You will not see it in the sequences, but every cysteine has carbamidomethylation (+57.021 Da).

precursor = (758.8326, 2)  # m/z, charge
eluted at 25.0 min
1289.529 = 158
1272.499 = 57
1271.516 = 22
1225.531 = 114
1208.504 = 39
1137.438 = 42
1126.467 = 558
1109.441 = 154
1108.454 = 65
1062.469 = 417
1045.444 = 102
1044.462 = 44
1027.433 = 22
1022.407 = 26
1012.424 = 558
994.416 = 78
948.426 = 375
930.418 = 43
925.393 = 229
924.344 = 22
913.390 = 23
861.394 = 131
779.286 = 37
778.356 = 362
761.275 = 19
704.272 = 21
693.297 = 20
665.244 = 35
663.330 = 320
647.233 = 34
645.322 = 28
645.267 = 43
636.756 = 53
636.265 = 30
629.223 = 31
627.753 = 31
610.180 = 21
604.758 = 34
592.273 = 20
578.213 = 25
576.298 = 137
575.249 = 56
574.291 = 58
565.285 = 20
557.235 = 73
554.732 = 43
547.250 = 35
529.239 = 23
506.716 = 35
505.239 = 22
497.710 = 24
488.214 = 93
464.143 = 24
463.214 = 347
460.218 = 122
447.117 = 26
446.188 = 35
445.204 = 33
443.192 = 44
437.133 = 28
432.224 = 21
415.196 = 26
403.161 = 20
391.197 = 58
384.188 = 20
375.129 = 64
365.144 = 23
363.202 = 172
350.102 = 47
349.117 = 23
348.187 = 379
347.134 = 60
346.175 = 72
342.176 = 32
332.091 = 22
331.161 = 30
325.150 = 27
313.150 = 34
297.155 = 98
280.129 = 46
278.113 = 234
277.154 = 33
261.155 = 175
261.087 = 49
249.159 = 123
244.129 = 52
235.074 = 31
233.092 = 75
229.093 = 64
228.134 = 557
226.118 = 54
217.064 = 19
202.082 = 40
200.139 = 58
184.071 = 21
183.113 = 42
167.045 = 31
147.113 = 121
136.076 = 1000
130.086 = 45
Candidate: GGLYNSM[+15.9949]DSLDSNK [0.99]
Mods: oxidation on M7 | Matched intensity: 82% | Cleavages seen: 11 of 13 | Source protein: Disks large-associated protein 2 (Dlgap2, Q8BJ42) | Neutral mass: 1515.651 Da | Residues whose order the peaks leave open: G1-L3
Identified fragments: 130.086 y1-NH3 | 136.076 Y immonium | 147.113 y1 | 184.071 internal NS-H2O | 200.139 a3 | 202.082 internal NS | 217.064 internal SM[+15.9949]-H2O | 228.134 b3 | 235.074 internal SM[+15.9949] | 244.129 y2-NH3 | 249.159 internal LY-CO | 261.155 y2 | 277.154 internal LY | 278.113 internal YN | 331.161 y3-NH3 | 332.091 internal SM[+15.9949]D-H2O | 347.134 internal YNS-H2O | 348.187 y3 | 349.117 internal NSM[+15.9949] | 350.102 internal SM[+15.9949]D | 363.202 a4 | 365.144 internal YNS | 391.197 b4 | 437.133 internal SM[+15.9949]DS | 445.204 y4-H2O | 446.188 y4-NH3 | 463.214 y4 | 464.143 internal NSM[+15.9949]D | 488.214 b5-NH3 | 497.710 y9-H2O²⁺ | 505.239 b5 | 506.716 y9²⁺ | 554.732 y10-H2O²⁺ | 575.249 b6-NH3 | 576.298 y5 | 592.273 b6 | 636.265 y11-H2O²⁺ | 636.756 y11-NH3²⁺ | 645.267 y11²⁺ | 645.322 y6-H2O | 663.330 y6 | 693.297 y12-NH3²⁺ | 778.356 y7 | 861.394 y8-CH4SO | 924.344 b9-NH3 | 925.393 y8 | 948.426 y9-CH4SO | 994.416 y9-H2O | 1012.424 y9 | 1062.469 y10-CH4SO | 1108.454 y10-H2O | 1109.441 y10-NH3 | 1126.467 y10 | 1225.531 y11-CH4SO | 1271.516 y11-H2O | 1272.499 y11-NH3 | 1289.529 y11

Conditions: The sample originates from Mus musculus. Sample conditions: genotype: PSD95-GFP knock-in, Cre in vGAT inhibitory neurons; neuron type: inhibitory; extract: GFP nanobody pull-down of PSD95 complexes. Proteins were cut into peptides with trypsin. For these measurements the instrument was LTQ and fragmentation was done by HCD.